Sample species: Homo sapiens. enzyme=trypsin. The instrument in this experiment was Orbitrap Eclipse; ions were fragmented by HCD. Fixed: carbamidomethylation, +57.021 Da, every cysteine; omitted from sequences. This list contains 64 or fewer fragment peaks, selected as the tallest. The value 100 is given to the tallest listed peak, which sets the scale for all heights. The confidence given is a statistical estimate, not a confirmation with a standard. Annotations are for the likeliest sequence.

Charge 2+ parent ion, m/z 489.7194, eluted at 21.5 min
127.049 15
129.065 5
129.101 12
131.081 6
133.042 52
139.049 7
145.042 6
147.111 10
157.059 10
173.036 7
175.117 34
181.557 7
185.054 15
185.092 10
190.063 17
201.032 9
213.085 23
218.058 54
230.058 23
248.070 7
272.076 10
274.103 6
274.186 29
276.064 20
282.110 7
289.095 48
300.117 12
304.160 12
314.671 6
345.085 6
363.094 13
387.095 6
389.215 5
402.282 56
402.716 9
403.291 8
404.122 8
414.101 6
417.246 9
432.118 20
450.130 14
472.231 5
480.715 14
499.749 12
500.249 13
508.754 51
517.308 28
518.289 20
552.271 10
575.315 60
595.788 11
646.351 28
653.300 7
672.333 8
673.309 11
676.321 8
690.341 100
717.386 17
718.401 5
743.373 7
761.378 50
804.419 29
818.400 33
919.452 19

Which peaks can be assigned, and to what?
129.065 (b2), 129.101 (y1-H2O), 133.042 (immonium C(cam)), 147.111 (y1), 289.095 (b3), 404.122 (b4), 480.715 (precursor-H2O(2+)), 518.289 (y5), 575.315 (y6), 672.333 (y7-H2O), 673.309 (y7-NH3), 690.341 (y7)

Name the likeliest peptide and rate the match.
AGCDGNLGSK [very strong]
Likely also present: CDSSPDSAEDVRK/3 at m/z 489.21, with 276.064 (b2), 363.094 (b3), 402.282 (y3), 450.130 (b4), 517.308 (y4), 646.351 (y5), 717.386 (y6), 804.419 (y7)